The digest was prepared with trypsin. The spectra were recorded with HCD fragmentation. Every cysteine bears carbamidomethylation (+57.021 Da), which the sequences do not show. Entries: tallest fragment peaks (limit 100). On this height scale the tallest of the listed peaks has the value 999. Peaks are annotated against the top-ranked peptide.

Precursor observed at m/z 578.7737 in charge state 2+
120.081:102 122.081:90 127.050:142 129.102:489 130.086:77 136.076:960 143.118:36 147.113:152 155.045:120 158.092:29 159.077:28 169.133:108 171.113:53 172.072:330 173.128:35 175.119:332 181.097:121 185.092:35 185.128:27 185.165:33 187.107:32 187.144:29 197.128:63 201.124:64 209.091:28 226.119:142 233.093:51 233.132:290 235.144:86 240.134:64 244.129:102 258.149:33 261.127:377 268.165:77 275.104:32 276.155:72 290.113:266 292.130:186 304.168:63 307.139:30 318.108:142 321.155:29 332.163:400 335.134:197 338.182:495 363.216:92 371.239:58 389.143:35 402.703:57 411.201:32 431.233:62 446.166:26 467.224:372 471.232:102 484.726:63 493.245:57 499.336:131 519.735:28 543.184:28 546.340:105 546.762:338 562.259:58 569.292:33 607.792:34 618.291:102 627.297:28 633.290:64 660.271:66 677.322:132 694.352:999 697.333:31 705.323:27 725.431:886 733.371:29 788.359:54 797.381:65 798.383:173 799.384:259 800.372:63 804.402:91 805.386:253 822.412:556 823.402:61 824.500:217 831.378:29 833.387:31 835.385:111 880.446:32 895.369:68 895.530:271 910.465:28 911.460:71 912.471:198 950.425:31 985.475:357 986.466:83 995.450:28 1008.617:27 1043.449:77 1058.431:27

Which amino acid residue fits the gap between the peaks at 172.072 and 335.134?
gap=163.062; residue=tyrosine (Y); residue mass=163.063

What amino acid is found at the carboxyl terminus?
R, arginine.

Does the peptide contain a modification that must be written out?
No reportable modification.

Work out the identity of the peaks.
175.119 = y(1); 338.182 = y(2); 467.224 = y(3); 694.352 = y(5); 822.412 = y(6); 985.475 = y(7); 493.245 = y(7)^2; 172.072 = b(2); 335.134 = b(3); 158.092 = y(1)-17; 321.155 = y(2)-17; 677.322 = y(5)-17; 804.402 = y(6)-18; 805.386 = y(6)-17; 402.703 = y(6)-18^2; 484.726 = y(7)-17^2; 155.045 = b(2)-17; 318.108 = b(3)-17; 446.166 = b(4)-17; 307.139 = a(3); 292.130 = internal YQ; 136.076 = immonium Y

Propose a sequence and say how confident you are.
GNYQNLEYR
ID confidence: 0.99
Next best: n/a

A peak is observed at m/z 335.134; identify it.
Ion: b(3). m/z: 335.134. Corresponds to the first 3 residues (GNY), charge 1+.

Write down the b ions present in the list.
b2 and b3.

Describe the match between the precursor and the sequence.
Computed m/z 578.7727, giving +1.7 ppm error.